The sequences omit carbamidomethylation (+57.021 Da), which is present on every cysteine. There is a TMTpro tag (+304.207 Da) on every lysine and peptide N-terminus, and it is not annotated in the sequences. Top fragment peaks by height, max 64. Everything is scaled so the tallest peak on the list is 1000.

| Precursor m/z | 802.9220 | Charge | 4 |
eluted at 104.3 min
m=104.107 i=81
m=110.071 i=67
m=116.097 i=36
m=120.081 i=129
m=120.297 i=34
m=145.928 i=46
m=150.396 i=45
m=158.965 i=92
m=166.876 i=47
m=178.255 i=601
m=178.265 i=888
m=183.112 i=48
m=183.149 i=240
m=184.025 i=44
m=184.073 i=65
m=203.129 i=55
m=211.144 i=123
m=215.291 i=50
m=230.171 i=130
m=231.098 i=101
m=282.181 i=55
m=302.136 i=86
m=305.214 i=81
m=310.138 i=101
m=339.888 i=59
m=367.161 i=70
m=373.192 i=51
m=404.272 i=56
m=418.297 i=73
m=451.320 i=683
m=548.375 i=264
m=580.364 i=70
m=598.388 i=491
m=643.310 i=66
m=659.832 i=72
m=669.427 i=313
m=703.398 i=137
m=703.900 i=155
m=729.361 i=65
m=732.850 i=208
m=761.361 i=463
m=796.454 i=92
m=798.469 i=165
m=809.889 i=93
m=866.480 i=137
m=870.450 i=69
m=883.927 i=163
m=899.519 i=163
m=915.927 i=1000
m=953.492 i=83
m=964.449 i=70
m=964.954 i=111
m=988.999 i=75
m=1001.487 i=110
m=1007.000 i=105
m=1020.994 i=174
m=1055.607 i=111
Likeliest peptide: SSWWTHVEM(+15.99)GPPDPILGVTEAFK
Match probability: 50%
Also possible: SSW(+15.99)WTHVEMGPPDPILGVTEAFK (prob. 20%); SSWW(+15.99)THVEMGPPDPILGVTEAFK (prob. 20%); SSWWTH(+15.99)VEMGPPDPILGVTEAFK (prob. 10%)
Too few site-determining ions to place the modification firmly.
Observed mass: 3207.659 Da
Peak labels (top candidate):
915.93,b13^2
451.32,y1
598.39,y2
761.36,b10^2
669.43,y3
183.15,internal PI-CO
732.85,b9^2
1020.99,b15^2
798.47,y4
899.52,y5
120.08,F immonium
211.14,internal PI
1055.61,y7
964.95,b14^2+i
310.14,internal PPD
231.10,internal TE
809.89,b11^2
302.14,internal TEA
305.21,cleaved tag
367.16,internal GPPD
964.45,b14^2
110.07,H immonium

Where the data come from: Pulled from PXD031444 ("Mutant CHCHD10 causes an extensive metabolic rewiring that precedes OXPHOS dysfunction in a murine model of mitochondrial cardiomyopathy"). The sample was obtained from Mus musculus. Experimental condition: material: heart. The protease used was trypsin. The instrument in this experiment was Orbitrap Fusion Lumos; ions were fragmented by HCD.